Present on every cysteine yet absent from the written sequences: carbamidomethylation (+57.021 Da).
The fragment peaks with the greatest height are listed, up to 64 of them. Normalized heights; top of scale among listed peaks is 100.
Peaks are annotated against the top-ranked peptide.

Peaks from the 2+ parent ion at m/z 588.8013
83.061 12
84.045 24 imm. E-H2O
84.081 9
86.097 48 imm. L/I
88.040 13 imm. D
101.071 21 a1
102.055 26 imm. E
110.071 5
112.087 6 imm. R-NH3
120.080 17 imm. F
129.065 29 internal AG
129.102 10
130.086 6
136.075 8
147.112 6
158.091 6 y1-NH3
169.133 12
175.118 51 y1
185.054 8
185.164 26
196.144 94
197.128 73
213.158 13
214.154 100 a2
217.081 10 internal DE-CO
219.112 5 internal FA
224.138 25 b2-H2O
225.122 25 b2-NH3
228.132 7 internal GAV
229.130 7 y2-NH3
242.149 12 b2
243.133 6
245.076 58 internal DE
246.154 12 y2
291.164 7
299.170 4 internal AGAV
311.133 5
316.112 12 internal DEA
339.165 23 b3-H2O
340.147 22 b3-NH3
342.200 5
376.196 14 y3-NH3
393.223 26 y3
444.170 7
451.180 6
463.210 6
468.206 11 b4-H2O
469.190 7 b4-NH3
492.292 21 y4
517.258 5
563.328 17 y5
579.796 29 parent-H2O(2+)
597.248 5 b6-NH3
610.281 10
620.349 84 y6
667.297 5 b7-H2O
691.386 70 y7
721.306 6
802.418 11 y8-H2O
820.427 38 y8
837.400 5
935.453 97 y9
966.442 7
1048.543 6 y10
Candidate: QIDEAGAVFAR
Reliability: 99%
Precursor mass error: -4.6 ppm
Cleavages seen: 10 of 10
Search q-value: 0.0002
Source protein: L-allo-threonine aldolase (ltaA, A0A0K2GAZ3)
Position in protein: 329-339
Order taken from the database: none

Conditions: Sample: Nitrospira moscoviensis. Recorded for this sample: run type: fraction series; strain: M-1; genome: NZ_CP011801.1; material: cells; medium: NOB mineral salts medium with nitrite; setting: membrane bioreactor, steady state; extract: soluble protein fraction, high pH reversed-phase fractionated; fraction: high pH fraction 3. Protein digestion was performed with trypsin. Analysis was carried out on Q Exactive.